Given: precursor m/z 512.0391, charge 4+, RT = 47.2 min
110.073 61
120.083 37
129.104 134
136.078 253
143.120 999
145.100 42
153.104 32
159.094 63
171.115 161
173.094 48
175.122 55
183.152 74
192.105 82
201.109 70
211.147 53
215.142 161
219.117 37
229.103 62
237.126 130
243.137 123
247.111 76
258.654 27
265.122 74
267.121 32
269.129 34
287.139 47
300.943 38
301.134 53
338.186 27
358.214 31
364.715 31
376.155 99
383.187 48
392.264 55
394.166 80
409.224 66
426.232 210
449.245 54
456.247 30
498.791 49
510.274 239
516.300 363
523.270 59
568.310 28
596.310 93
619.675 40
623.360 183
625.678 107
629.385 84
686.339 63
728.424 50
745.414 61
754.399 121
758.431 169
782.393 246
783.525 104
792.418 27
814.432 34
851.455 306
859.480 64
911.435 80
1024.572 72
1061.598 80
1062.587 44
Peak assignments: y1 = 175.122, y2 = 338.186, y3 = 409.224, y4 = 510.274, y5 = 623.360, y6 = 754.399, y7 = 851.455, y7^2+ = 426.232, y9 = 1061.598, y12^2+ = 745.414, y16^3+ = 625.678, b2 = 171.115, b2-H2O = 153.104, a2 = 143.120, int AT-CO = 145.100, int AT = 173.094, int PL-CO = 183.152, int PM-CO = 201.109, int PL = 211.147, int LT = 215.142, int PM = 229.103, int ATN-H2O = 269.129, int ATN = 287.139, int HY = 301.134, int LTAY = 449.245, imm H = 110.073, imm Y = 136.078
Best hit: GIATNVHYKPLPMLTAYR
Match confidence: 0.99
PTMs: none | Calculated monoisotopic mass: 2044.0928 Da | Backbone bonds with an ion: 10 of 17 | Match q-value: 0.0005 | Protein's organism: Carnobacterium divergens | Measured neutral mass: 2044.127 Da | Residues the ladder does not order: G1-I2, A3-V6, H7-K9, P10-L11
Likely also present: YTELPFPR (2+), giving b2 = 265.122, b3 = 394.166, y4 = 516.300, y5 = 629.385, y6 = 758.431, y7 = 859.480

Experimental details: The digestion used trypsin. Tandem mass spectra were obtained on Q Exactive HF-X by means of HCD fragmentation.